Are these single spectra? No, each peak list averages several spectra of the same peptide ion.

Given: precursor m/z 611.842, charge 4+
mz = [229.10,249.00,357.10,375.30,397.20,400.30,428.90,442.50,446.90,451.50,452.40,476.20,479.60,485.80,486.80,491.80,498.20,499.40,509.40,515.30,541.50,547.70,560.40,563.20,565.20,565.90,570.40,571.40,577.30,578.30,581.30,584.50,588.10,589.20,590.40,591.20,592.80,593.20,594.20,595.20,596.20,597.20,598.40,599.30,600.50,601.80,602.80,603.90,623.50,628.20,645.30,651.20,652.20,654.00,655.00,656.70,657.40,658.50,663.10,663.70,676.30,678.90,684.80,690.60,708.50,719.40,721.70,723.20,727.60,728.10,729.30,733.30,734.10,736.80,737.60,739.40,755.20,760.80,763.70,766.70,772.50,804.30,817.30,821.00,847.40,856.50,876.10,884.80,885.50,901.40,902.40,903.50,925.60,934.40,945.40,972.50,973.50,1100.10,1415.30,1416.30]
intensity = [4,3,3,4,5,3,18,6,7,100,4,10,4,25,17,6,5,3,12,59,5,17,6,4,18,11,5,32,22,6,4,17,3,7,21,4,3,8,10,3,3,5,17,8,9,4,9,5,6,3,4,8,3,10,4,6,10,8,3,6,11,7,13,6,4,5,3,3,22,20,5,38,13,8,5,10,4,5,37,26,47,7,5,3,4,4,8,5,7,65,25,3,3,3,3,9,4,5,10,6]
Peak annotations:
- 357.10: y3-H2O
- 451.50: y9^2
- 476.20: y4
- 563.20: b11^2
- 577.30: y5
- 578.30: y5 13C
- 581.30: b6-H2O
- 676.30: y6
- 728.10: b14-H2O^2
- 733.30: y7
- 736.80: b14^2
- 739.40: y22^3
- 763.70: b15-H2O^2 or b15-NH3^2
- 772.50: b15^2
- 804.30: y8
- 821.00: b16^2
- 856.50: b17^2
- 901.40: y9
- 902.40: y9 13C
- 934.40: b19^2
- 972.50: y10
- 973.50: y10 13C
Peptide matches:
- VETGVIKPGMIVTFAPAGVTTEVK | confident, 99%
Elemental formula: C111H186N26O33S
Intensity explained: 40%

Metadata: The biological source of the sample is Schizosaccharomyces pombe. Fragmentation: CID. MS2 resolution: low (0.5 m/z tolerance).